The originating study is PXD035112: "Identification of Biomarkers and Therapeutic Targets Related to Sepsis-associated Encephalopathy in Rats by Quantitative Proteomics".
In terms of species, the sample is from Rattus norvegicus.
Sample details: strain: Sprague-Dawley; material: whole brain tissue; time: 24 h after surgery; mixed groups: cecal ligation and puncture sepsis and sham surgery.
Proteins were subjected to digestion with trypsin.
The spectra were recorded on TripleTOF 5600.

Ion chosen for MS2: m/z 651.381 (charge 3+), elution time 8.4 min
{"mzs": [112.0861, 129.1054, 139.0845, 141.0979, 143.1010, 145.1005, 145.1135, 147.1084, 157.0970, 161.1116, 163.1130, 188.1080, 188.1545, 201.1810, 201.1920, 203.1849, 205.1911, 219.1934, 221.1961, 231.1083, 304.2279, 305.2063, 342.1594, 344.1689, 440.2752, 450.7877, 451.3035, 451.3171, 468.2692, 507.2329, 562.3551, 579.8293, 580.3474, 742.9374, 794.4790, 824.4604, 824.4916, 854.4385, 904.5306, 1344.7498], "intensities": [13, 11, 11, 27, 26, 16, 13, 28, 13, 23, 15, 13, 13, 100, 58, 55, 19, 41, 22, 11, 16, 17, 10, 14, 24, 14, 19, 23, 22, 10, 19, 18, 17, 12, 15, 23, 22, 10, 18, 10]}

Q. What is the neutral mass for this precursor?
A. 1951.121 Da, which is the difference m/z − 1.00728 multiplied by 3.

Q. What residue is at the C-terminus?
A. K = lysine.

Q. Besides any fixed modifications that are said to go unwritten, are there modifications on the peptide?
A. Yes, the peptide carries an iTRAQ 8-plex tag on the N-terminus, an iTRAQ 8-plex tag on K2 and an iTRAQ 8-plex tag on K8.

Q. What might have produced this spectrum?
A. {"[iTRAQ8plex]-YK[iTRAQ8plex]EETIEK[iTRAQ8plex]": "very strong"}

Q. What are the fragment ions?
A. 440.2752 (a1+) | 450.7877 (b2++) | 451.3171 (y1+) | 468.2692 (b1+) | 562.3551 (y2-H2O+) | 579.8293 (b4++) | 580.3474 (y2+) | 742.9374 (y7++) | 794.4790 (y4+)

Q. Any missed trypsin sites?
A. 1 missed, following K2.

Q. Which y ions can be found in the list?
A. y1, y2, y4 and y7.

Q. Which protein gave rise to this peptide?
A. Large ribosomal subunit protein uL24 (Rpl26, P12749), residues 135 to 142 (shared; other genes: 3).